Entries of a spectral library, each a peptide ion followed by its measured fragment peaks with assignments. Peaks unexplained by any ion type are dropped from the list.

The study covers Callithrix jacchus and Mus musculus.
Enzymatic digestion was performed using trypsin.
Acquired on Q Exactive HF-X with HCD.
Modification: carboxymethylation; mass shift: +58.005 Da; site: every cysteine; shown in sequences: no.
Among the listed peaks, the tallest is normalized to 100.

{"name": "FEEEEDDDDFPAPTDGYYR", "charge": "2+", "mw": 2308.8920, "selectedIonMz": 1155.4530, "mz_array": [1775.684, 1757.669, 1646.663, 1531.644, 1416.603, 1301.579, 1186.552, 1124.345, 1106.337, 1039.481, 1022.479, 1021.468, 942.427, 894.294, 871.392, 854.375, 853.386, 779.277, 774.338, 761.264, 673.295, 664.244, 558.266, 535.204, 517.192, 503.161, 501.246, 461.116, 406.160, 388.136, 370.123, 346.089, 338.181, 277.118, 259.092, 249.123, 245.077, 241.081, 231.095, 231.061, 175.119], "intensity_array": [4, 2, 9, 6, 8, 8, 22, 6, 3, 100, 4, 4, 11, 2, 62, 3, 3, 2, 3, 2, 8, 3, 41, 6, 3, 2, 2, 3, 11, 10, 7, 2, 8, 23, 12, 15, 2, 10, 2, 2, 10], "assignment": ["y15+", "y15-H2O+", "y14+", "y13+", "y12+", "y11+", "y10+", "b9+", "b9-H2O+", "y9+", "y9-H2O+ iso1", "y9-H2O+", "y8+", "b7+", "y7+", "y7-NH3+", "y7-H2O+", "b6+", "y6+", "b6-H2O+", "y5+", "b5+", "y4+", "b4+", "b4-H2O+", "internal-EEED", "y3+", "internal-DDDD", "b3+", "internal-EEE", "internal-EEE-H2O", "internal-DDD", "y2+", "b2+", "internal-EE", "a2+", "internal-ED", "internal-EE-H2O", "internal-EE-CO", "internal-DD", "y1+"]}
ID confidence: 0.99

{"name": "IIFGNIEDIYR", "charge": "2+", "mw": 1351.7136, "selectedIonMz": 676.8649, "mz_array": [1239.630, 1126.550, 979.484, 962.450, 922.462, 808.420, 695.334, 566.290, 451.266, 432.223, 338.182, 319.140, 261.158, 233.165, 228.135, 227.175, 205.097, 200.139, 199.180, 175.119, 158.092, 136.075, 120.081, 102.055], "intensity_array": [4, 66, 30, 4, 12, 10, 27, 11, 19, 5, 10, 11, 5, 7, 5, 38, 7, 7, 100, 29, 5, 55, 87, 7], "assignment": ["y10+", "y9+", "y8+", "y8-NH3+", "y7+", "y6+", "y5+", "y4+", "y3+", "internal-IFGN", "y2+", "internal-FGN", "internal-IF", "internal-IF-CO", "internal-NI", "b2+", "internal-FG", "internal-NI-CO", "a2+", "y1+", "y1-NH3+", "immonium Y", "immonium F", "immonium E"]}
ID confidence: 0.99

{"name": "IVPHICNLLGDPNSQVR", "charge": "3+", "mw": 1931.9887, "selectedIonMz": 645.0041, "mz_array": [985.503, 948.495, 920.495, 901.456, 872.420, 835.411, 815.406, 736.343, 700.372, 683.349, 623.258, 603.315, 489.279, 350.689, 348.202, 341.219, 286.139, 275.105, 247.110, 235.119, 213.159, 212.103, 197.128, 185.165, 175.119, 171.113, 143.118], "intensity_array": [7, 27, 5, 19, 46, 25, 7, 24, 100, 7, 11, 12, 9, 20, 6, 6, 13, 29, 19, 16, 9, 11, 6, 19, 18, 7, 8], "assignment": ["y9+", "b8+", "a8+", "y16-H2O++", "y8+", "b7+", "y7+", "internal-PHICNL", "y6+", "y6-NH3+", "internal-PHICN", "y5+", "y4+", "y6++", "internal-PHI", "internal-NLL", "internal-LGD", "internal-IC", "internal-IC-CO", "internal-PH", "b2+", "internal-PN", "internal-VP", "a2+", "y1+", "internal-LG", "internal-LG-CO"]}
ID confidence: 0.99

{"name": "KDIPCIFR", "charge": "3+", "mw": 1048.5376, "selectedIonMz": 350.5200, "mz_array": [596.282, 454.271, 435.268, 357.212, 339.205, 322.186, 305.161, 175.119, 158.093, 120.081, 112.087, 88.039, 86.097, 84.081], "intensity_array": [4, 4, 9, 8, 6, 13, 3, 29, 4, 83, 5, 7, 100, 17], "assignment": ["y4+", "b4+", "y3+", "b3+", "b3-H2O+", "y2+", "y2-NH3+", "y1+", "y1-NH3+", "immonium F", "immonium R-NH3", "immonium D", "immonium L/I", "immonium K-NH3"]}
ID confidence: 0.98

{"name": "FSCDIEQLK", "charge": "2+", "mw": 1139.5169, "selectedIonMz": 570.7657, "mz_array": [993.455, 906.419, 745.411, 630.388, 517.298, 260.195, 235.106, 207.113, 147.113, 130.086, 129.102, 120.081, 102.055, 101.071, 86.097, 84.081, 84.045], "intensity_array": [9, 11, 7, 6, 7, 4, 12, 30, 17, 11, 30, 100, 9, 8, 96, 21, 11], "assignment": ["y8+", "y7+", "y6+", "y5+", "y4+", "y2+", "b2+", "a2+", "y1+", "y1-NH3+", "y1-H2O+", "immonium F", "immonium E", "immonium Q", "immonium L/I", "immonium K-NH3", "immonium E-H2O"]}
ID confidence: 0.99

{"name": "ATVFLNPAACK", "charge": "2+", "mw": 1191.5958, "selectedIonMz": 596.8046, "mz_array": [1020.516, 921.449, 774.377, 661.298, 547.253, 379.165, 325.186, 308.128, 254.149, 240.134, 173.092, 155.081, 147.113, 145.097, 130.086, 129.102, 120.081, 86.097, 84.081], "intensity_array": [9, 34, 32, 28, 48, 11, 9, 11, 44, 9, 24, 13, 100, 20, 50, 93, 41, 99, 57], "assignment": ["y9+", "y8+", "y7+", "y6+", "y5+", "y3+", "internal-LNP", "y2+", "b3-H2O+", "internal-PAA", "b2+", "b2-H2O+", "y1+", "a2+", "y1-NH3+", "y1-H2O+", "immonium F", "immonium L/I", "immonium K-NH3"]}
ID confidence: 0.99